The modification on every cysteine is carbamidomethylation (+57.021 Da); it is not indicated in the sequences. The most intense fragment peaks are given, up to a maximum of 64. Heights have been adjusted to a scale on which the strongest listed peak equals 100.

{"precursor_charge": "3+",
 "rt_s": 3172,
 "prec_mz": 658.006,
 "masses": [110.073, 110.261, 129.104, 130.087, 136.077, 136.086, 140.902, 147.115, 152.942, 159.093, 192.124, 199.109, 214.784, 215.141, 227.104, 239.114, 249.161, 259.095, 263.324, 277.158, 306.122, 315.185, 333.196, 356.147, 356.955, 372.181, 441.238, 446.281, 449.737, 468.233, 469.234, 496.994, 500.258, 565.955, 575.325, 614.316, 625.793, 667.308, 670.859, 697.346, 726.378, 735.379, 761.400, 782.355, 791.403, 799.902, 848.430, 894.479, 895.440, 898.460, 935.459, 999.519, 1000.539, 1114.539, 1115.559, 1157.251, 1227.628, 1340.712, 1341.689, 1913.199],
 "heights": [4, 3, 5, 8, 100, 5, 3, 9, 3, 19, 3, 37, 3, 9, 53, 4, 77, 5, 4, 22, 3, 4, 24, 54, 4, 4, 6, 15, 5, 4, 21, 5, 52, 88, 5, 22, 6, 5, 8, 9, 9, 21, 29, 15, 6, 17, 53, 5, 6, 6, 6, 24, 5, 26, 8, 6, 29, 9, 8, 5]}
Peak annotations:
  147.12 y1
  333.20 y2
  446.28 y3
  575.33 y4
  761.40 y5
  898.46 y6
  449.74 y6++
  999.52 y7
  500.26 y7++
  1114.54 y8
  1227.63 y9
  614.32 y9++
  1340.71 y10
  670.86 y10++
  735.38 y11++
  799.90 y12++
  848.43 y13++
  565.96 y13+++
  277.16 b2
  129.10 y1-H2O
  130.09 y1-NH3
  315.19 y2-H2O
  726.38 y11-H2O++
  791.40 y12-NH3++
  249.16 a2
  199.11 int. PE-CO
  227.10 int. PE
  239.11 int. TH
  259.10 int. EE
  356.15 int. PEE
  372.18 int. EEI
  469.23 int. PEEI
  697.35 int. PEEILD
  110.07 imm H
  136.08 imm Y
  159.09 imm W
Suggested sequence: LYPEEILDTHWELWK
Certainty: 0.99
Formula: C95H134N20O26 | Monoisotopic mass: 1970.9778 Da | Matched intensity: 87% | Source protein: Cathepsin K (CTSK, P43235) | Protein positions: 16-30 | Species: Homo sapiens | Order not shown by the fragments: L1-Y2

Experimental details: Sampled organism(s): Homo sapiens. The fragments were produced by HCD.